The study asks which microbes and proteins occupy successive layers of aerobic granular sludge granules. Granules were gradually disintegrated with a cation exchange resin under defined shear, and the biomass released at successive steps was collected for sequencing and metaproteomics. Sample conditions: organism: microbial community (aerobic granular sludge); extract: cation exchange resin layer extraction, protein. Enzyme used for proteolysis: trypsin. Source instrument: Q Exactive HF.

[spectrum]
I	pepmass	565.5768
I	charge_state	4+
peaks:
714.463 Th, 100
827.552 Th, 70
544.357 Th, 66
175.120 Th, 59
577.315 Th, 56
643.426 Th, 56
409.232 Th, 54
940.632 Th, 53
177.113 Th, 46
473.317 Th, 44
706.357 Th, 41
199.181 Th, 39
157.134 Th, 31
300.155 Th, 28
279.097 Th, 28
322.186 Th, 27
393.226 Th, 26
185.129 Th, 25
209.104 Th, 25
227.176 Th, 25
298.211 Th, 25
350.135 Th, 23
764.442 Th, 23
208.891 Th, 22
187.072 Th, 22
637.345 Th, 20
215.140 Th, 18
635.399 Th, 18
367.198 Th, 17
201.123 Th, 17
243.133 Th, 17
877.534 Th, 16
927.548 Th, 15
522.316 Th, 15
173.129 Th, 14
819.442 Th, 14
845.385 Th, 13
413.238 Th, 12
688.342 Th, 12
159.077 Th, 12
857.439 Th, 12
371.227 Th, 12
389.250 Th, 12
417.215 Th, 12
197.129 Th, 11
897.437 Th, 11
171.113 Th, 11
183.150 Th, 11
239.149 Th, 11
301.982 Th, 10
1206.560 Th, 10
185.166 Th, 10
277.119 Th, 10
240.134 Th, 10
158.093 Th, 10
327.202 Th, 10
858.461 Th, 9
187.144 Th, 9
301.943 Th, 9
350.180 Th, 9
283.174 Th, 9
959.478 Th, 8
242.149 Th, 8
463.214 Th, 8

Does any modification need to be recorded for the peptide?
No.

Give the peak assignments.
mz,ion
175.120,y1
473.317,y4
544.357,y5
643.426,y6
714.463,y7
827.552,y8
940.632,y9
201.123,b2
857.439,b8
1206.560,b11
858.461,b16^2+
158.093,y1-17
173.129,a2
242.149,internal-AVA
298.211,internal-AII
300.155,internal-DAI
350.135,internal-GEY
413.238,internal-DAII

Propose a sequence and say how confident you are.
LSKLDNGEYDAIILAVAGLKR
How sure: almost certain

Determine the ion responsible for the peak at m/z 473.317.
m/z: 473.317 | Ion: y4 | Description: the last 4 residues (GLKR), charge 1+

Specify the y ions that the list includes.
y1, y4, y5, y6, y7, y8 and y9.